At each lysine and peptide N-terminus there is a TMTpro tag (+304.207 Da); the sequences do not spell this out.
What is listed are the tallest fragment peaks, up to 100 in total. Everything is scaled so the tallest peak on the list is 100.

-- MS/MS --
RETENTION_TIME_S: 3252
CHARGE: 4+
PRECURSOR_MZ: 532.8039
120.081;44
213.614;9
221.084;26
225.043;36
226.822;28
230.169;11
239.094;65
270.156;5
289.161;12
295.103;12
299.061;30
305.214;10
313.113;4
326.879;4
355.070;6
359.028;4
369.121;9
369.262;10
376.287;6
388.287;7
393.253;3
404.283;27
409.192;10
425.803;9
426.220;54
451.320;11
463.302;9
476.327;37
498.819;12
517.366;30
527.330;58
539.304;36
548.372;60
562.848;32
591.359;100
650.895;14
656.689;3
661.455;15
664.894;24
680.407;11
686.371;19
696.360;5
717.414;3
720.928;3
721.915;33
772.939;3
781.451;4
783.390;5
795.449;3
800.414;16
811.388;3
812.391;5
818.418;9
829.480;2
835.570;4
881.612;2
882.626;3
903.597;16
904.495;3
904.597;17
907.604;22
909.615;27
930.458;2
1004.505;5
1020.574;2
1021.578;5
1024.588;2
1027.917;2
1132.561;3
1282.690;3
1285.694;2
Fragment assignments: 289.161: y2; 426.220: y3; 213.614: y3++; 539.304: y4; 270.156: y4++; 686.371: y5; 800.414: y6; 1004.505: y8; 1132.561: y10; 369.262: b1++; 463.302: b3++; 498.819: b4++; 527.330: b5++; 562.848: b6++; 591.359: b7++; 664.894: b8++; 721.915: b9++; 795.449: b10++; 409.192: y3-NH3; 783.390: y6-NH3; 930.458: y7-NH3; 120.081: imm(F); 305.214: whole tag
Possible sequences:
1) KTSAGAGFNFIHNR (secure, 99%)
PTMs: only the fixed ones
Formula: C83[13C]14H152N24[15N]4O25
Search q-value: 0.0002
Source protein: Transporter (Bd3770, Q6MGZ4)
Residues: 182-195
Measured neutral mass: 2127.186 Da

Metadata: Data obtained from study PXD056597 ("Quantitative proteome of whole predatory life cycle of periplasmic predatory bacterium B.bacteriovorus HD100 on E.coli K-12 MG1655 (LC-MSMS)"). In terms of species, the sample is from Bdellovibrio bacteriovorus HD100. Experimental condition: strain: HD100 and K-12 MG1655; material: cell pellet; genotype: wild type; medium: Ca/HEPES buffer. The proteins were cleaved with trypsin. The spectra were recorded on Orbitrap Fusion Lumos.